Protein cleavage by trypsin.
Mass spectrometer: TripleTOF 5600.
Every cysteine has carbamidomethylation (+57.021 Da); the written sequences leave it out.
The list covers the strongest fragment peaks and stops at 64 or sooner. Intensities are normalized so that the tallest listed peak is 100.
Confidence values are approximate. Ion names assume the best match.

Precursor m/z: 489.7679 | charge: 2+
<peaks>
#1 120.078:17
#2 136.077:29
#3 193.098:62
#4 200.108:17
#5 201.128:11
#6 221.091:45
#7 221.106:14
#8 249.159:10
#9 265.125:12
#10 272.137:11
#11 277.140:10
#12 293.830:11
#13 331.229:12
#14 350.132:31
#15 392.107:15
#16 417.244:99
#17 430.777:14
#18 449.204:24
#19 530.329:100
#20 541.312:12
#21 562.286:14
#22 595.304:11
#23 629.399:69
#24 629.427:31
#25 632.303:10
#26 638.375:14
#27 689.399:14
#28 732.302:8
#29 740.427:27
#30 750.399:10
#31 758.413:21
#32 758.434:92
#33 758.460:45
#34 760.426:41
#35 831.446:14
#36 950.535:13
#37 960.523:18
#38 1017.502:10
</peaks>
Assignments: {"y4": 417.244, "y5 +I": 530.329, "y6 +V": 629.399, "y7 +E": 758.434, "b2 +GY": 221.091, "b3 +E": 350.132, "b4 +V": 449.204, "b5 +I": 562.286, "y7-H2O": 740.427, "a2": 193.098, "imm. Y": 136.077}
Best match: GYEVIAQAK
Match confidence: secure, 98%
Mods: none
Calculated monoisotopic mass: 977.5182 Da
Mass error: +3.1 ppm
Share of listed intensity explained: 58%
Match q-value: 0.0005
Observed mass: 977.521 Da
Order taken from the database: G1-Y2, A6-K9